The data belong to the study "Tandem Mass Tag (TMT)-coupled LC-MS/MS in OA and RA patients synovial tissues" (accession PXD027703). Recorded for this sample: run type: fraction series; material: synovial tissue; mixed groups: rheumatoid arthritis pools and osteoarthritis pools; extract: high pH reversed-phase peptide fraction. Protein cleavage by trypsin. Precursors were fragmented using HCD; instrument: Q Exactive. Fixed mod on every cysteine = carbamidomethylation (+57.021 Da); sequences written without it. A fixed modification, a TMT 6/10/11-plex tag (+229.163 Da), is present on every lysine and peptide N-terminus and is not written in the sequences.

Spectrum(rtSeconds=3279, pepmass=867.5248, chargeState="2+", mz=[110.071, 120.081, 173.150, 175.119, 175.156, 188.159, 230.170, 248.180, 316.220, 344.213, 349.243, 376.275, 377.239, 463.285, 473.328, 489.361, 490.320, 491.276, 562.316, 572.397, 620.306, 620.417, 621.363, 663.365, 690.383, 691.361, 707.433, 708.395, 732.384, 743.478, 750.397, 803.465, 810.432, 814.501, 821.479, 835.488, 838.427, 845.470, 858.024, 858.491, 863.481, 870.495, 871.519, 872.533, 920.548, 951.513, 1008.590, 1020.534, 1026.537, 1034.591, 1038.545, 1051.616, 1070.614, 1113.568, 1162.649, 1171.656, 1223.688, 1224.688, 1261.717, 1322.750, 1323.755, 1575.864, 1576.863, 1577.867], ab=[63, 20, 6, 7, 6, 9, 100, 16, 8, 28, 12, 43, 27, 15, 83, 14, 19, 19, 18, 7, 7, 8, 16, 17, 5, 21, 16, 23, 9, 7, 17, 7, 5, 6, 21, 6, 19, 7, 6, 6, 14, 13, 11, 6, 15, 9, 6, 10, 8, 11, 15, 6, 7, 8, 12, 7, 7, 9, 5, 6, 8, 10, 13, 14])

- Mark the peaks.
  m/z 376.275: y1
m/z 473.328: y2
m/z 572.397: y3
m/z 814.501: y5
m/z 377.239: b1
m/z 490.320: b2
m/z 621.363: b3
m/z 708.395: b4
m/z 821.479: b5
m/z 920.548: b6
m/z 1034.591: b7
m/z 1162.649: b8
m/z 1261.717: b9
m/z 690.383: b4-H2O
m/z 803.465: b5-H2O
m/z 349.243: a1
m/z 120.081: Imm-F
m/z 230.170: cleaved tag

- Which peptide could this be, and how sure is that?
  FLMSLVNQVPK (almost certain)
Probable co-eluting peptide: NFATSLYSMIK (2+, m/z 866.99): y2 489.361, b3 562.316, b4 663.365, y4 707.433, b5 750.397, b6 863.481, y5 870.495, y7 1070.614, y8 1171.656